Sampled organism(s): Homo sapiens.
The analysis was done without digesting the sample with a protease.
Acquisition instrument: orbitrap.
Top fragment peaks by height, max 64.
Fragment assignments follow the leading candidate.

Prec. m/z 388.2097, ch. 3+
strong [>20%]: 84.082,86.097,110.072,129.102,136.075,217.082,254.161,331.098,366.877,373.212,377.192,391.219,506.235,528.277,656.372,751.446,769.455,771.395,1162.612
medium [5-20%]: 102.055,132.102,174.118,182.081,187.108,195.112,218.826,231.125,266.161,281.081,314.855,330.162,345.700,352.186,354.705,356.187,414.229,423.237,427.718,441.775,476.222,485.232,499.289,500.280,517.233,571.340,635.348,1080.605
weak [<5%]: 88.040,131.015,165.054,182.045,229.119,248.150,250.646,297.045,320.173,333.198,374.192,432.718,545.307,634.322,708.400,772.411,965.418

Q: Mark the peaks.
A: 281.081 -> y2+, 635.348 -> y5+, 772.411 -> y6+, 254.161 -> b2+, 391.219 -> b3+, 528.277 -> b4+, 656.372 -> b5+, 769.455 -> b6+, 441.775 -> b7++, 499.289 -> b8++, 102.055 -> y1-CH4SO+, 217.082 -> y2-CH4SO+, 708.400 -> y6-CH4SO+, 373.212 -> b3-H2O+, 374.192 -> b3-NH3+, 187.108 -> b3-H2O++, 320.173 -> b5-NH3++, 751.446 -> b6-H2O+, 366.877 -> p-CH4SO+++, 1162.612 -> p+, 229.119 -> int LD, 266.161 -> int HK, 84.082 -> imm(K-NH3), 86.097 -> imm(L/I), 88.040 -> imm(D), 110.072 -> imm(H)

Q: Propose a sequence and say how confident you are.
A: RPHHKILDM(ox)
Estimated confidence: confident, 99%

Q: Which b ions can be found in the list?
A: b2, b3, b4, b5, b6, b7 and b8.

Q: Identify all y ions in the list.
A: y2, y5 and y6.